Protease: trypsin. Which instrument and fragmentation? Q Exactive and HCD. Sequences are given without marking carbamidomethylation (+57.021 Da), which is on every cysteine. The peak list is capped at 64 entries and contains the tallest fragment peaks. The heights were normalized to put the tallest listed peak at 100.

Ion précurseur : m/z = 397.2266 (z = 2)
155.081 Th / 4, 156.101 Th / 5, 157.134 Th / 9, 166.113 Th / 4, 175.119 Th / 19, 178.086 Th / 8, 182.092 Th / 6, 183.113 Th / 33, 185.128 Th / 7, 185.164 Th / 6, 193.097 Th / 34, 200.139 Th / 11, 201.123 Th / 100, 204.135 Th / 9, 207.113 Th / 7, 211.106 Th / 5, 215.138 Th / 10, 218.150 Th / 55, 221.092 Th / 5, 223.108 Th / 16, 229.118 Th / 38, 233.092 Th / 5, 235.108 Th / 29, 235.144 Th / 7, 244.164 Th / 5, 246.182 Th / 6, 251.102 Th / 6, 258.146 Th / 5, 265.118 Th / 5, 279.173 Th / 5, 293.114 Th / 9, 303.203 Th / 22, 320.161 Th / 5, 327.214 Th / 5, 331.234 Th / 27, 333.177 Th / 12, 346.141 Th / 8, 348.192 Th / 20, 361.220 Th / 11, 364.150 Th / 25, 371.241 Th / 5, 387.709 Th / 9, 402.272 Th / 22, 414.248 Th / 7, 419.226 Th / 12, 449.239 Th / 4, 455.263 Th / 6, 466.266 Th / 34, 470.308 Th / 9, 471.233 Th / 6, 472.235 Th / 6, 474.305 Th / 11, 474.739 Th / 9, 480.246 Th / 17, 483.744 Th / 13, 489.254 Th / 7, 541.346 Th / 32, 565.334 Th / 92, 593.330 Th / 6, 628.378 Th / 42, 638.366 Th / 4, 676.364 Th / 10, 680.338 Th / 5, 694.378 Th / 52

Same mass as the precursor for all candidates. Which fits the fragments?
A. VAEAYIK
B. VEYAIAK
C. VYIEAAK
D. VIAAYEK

Candidate B, VEYAIAK. Matched b and y ion counts: 1 for A, 6 for B, 2 for C and 1 for D.

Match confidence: 0.98
Marked peaks: 200.139 (y2-H2O), 201.123 (a2), 211.106 (b2-H2O), 218.150 (y2), 229.118 (b2), 331.234 (y3), 346.141 (int EYA-H2O), 348.192 (int YAI), 364.150 (int EYA), 402.272 (y4), 419.226 (int YAIA), 565.334 (y5), 676.364 (y6-H2O), 694.378 (y6)